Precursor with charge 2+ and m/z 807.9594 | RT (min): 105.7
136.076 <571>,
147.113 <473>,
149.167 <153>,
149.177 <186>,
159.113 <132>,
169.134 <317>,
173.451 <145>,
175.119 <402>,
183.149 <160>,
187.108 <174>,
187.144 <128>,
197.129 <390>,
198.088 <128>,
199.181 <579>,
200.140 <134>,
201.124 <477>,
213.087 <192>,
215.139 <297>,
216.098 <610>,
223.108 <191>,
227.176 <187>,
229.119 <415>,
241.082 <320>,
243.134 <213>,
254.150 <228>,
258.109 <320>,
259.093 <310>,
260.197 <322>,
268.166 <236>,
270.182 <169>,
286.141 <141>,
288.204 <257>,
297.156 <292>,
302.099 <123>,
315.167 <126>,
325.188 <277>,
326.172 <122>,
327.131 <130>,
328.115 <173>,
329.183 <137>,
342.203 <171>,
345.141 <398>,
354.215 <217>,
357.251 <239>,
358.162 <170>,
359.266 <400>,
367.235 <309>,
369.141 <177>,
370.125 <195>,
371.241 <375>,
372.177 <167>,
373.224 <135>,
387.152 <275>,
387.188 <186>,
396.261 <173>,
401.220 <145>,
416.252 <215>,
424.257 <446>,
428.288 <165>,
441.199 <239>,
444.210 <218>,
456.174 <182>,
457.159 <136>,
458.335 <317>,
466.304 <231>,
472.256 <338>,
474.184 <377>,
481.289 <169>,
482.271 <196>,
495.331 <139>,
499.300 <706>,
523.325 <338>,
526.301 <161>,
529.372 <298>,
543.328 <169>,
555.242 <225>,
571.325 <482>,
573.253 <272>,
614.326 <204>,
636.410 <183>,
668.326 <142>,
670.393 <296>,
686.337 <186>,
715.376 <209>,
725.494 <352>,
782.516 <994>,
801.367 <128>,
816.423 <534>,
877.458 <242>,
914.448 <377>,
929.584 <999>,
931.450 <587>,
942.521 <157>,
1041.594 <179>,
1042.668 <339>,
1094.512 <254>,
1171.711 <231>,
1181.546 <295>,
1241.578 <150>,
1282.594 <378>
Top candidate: VSQEEIFGPVAVVIK
Confidence: almost certain
Next best: nothing close
Modified residues: none
Molecular formula: C75H123N17O22
Calculated monoisotopic mass: 1613.9029 Da
Precursor mass error: +0.9 ppm
Matched intensity: 35%
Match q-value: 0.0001
Source protein: Aldehyde dehydrogenase (NAD) family protein (aldA, D5RD92)
Protein positions: 383-397
Measured neutral mass: 1613.904 Da
Annotation:
m/z 147.113: y1
m/z 159.113: a2
m/z 187.108: b2
m/z 254.150: int(GPV)
m/z 260.197: y2
m/z 268.166: int(PVA)
m/z 270.182: int(VAV)
m/z 297.156: b3-18
m/z 315.167: b3
m/z 325.188: int(GPVA)
m/z 327.131: int(SQE-18)
m/z 345.141: int(SQE)
m/z 359.266: y3
m/z 367.235: int(PVAV)
m/z 369.141: int(QEE-18)
m/z 372.177: int(EEI)
m/z 387.152: int(QEE)
m/z 401.220: int(FGPV)
m/z 444.210: b4
m/z 458.335: y4
m/z 466.304: int(PVAVV)
m/z 474.184: int(SQEE)
m/z 529.372: y5
m/z 555.242: b5-18
m/z 573.253: b5
m/z 668.326: b6-18
m/z 686.337: b6
m/z 725.494: y7
m/z 782.516: y8
m/z 929.584: y9
m/z 1042.668: y10
m/z 1171.711: y11
Probably mixed in: LIDGETGIDLITSYDTTDQPVR (3+, m/z 808.07): y1 175.119, b2 227.176, b3 342.203, y3 371.241, y4 499.300, y5 614.326, y6 715.376, y7 816.423, b9 914.448, y8 931.450, y9 1094.512, y10 1181.546, y11 1282.594

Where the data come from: Sampled organism(s): Fusobacterium nucleatum subsp. nucleatum ATCC 23726. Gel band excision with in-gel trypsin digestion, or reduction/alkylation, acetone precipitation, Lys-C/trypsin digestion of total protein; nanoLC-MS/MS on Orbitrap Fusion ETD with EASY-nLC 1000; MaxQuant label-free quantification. The sample: strain: ATCC 23726; material: cells; genome: NZ_CP028109.1. Digestion protease: trypsin. Data were collected with HCD fragmentation on Orbitrap Fusion.